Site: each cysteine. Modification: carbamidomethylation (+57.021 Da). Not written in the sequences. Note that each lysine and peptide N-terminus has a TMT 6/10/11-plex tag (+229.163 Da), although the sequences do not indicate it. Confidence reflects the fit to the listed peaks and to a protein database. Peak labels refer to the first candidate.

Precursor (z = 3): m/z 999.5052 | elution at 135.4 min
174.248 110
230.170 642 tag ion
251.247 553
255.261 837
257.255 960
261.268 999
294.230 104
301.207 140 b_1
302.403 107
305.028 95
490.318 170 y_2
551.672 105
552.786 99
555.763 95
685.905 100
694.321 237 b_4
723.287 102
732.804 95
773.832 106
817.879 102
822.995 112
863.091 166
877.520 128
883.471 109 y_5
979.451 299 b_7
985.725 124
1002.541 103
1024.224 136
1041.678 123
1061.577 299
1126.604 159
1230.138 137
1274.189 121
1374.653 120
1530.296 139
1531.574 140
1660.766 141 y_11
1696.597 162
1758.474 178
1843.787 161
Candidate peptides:
  AYDDVADKNYEEELYETNK (probable)
Monoisotopic mass: 2995.4907 Da
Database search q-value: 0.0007
Species: Mytilus galloprovincialis
Observed mass: 2995.494 Da

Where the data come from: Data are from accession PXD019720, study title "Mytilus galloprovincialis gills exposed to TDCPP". This one is from Mytilus galloprovincialis. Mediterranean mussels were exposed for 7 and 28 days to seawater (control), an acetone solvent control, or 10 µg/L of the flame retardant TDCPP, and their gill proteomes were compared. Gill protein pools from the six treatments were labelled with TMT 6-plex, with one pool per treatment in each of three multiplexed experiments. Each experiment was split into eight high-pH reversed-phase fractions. Conditions of this sample: run type: fraction series; material: gills; mixed conditions: control, solvent control (acetone) and TDCPP 10 µg/L at 7 and 28 days; extract: high pH reversed-phase peptide fraction; fraction: fraction 3. The digestion used trypsin. Mass spectrometer used: LTQ Orbitrap Elite.